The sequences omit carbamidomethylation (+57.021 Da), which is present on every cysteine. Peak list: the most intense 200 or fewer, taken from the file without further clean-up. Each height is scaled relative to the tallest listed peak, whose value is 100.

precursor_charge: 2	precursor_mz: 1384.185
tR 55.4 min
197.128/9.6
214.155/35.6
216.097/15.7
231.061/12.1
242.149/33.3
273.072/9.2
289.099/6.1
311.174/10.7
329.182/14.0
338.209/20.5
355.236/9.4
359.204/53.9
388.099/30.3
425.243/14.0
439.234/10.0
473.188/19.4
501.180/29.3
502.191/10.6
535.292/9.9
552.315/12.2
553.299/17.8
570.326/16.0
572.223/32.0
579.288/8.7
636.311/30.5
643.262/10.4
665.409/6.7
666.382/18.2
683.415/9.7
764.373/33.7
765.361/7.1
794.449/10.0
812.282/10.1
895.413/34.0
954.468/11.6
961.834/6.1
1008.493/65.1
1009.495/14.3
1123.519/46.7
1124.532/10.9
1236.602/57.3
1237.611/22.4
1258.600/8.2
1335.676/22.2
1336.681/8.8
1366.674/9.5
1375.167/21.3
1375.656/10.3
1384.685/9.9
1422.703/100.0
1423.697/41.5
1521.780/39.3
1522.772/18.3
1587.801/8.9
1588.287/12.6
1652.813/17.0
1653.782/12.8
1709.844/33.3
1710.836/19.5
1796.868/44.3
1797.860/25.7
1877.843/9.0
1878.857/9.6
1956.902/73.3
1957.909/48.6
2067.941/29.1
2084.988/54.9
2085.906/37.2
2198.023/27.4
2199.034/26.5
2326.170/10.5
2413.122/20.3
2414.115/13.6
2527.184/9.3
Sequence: QILSQLQCSGMVSVLDLMQGGYPSR (confidence 99%)
Mods: only the fixed ones
Calculated mass: 2766.3503 Da
Intensity explained: 79%
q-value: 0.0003
Source protein: Unconventional myosin-VI (MYO6, Q9UM54)
Position in protein: 684-708
Observed mass: 2766.355 Da
Peak identities: 1422.703 [y13]; 1956.902 [y18]; 1008.493 [y9]; 1236.602 [y11]; 2084.988 [y19]; 359.204 [y3]; 1957.909 [y18 13C]; 1123.519 [y10]; 1796.868 [y17]; 1423.697 [y13 13C]; 1521.780 [y14]; 214.155 [a2]; 895.413 [y8]; 764.373 [y7]; 1709.844 [y16]; 242.149 [b2]; 636.311 [y6]; 2067.941 [y19-NH3]; 2198.023 [y20]; 2199.034 [y20 13C]; 1797.860 [y17 13C]; 1237.611 [y11 13C]; 1335.676 [y12]; 1375.167 [prec-H2O++]; 338.209 [b3-NH3]; 2413.122 [y22]; 1710.836 [y16 13C]; 1522.772 [y14 13C]; 666.382 [b6-NH3]; 553.299 [b5-NH3]; 1652.813 [y15]; 570.326 [b5]; 216.097 [internal SQ]; 1009.495 [y9 13C]; 329.182 [internal LSQ]; 425.243 [b4-NH3]; 2414.115 [y22 13C]; 552.315 [b5-H2O]; 954.468 [b8-NH3]; 1124.532 [y10 13C]; 311.174 [internal LSQ-H2O]; 794.449 [b7-NH3]; 683.415 [b6]; 355.236 [b3]; 1336.681 [y12 13C]; 579.288 [y5]; 665.409 [b6-H2O]; 289.099 [internal QC]

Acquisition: Sample source (organism): Homo sapiens. The sample: strain: HEK293T; material: cells; genotype: overexpression of GFP-USF2; treatment: GFP-Trap pull-down (bait GFP-USF2); extract: GFP-Trap eluate. The enzyme used for digestion was trypsin. Note that the data were acquired on Orbitrap Exploris 240 with HCD fragmentation.